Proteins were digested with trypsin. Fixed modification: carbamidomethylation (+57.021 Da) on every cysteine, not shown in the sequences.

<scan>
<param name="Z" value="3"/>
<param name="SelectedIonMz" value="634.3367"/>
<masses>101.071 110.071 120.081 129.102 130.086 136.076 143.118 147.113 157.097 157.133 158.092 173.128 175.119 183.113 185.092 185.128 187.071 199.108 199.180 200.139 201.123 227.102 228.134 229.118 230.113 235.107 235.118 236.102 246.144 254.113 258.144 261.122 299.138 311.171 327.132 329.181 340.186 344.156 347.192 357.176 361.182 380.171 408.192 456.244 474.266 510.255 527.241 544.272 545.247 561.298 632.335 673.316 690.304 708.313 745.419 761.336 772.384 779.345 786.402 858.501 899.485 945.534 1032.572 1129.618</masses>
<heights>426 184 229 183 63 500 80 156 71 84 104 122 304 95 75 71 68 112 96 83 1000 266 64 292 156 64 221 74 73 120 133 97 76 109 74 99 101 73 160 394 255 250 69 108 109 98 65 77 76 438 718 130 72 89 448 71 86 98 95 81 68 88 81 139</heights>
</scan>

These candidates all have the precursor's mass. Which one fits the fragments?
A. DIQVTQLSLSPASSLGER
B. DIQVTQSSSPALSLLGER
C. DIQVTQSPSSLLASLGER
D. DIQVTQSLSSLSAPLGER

C

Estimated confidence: 0.99
Peaks accounted for:
- 101.071: Imm-Q
- 157.097: internal-SP-CO
- 157.133: internal-LA-CO
- 158.092: y1-NH3
- 175.119: y1
- 185.092: internal-SP
- 185.128: internal-LA
- 187.071: internal-GE
- 200.139: internal-QV-CO
- 201.123: a2
- 228.134: internal-QV
- 229.118: b2
- 230.113: internal-TQ
- 258.144: internal-SLG
- 329.181: a3
- 344.156: y3-NH3
- 357.176: b3
- 361.182: y3
- 456.244: b4
- 474.266: y4
- 544.272: y5-NH3
- 561.298: y5
- 632.335: y6
- 745.419: y7
- 772.384: b7
- 858.501: y8
- 945.534: y9
- 1032.572: y10
- 1129.618: y11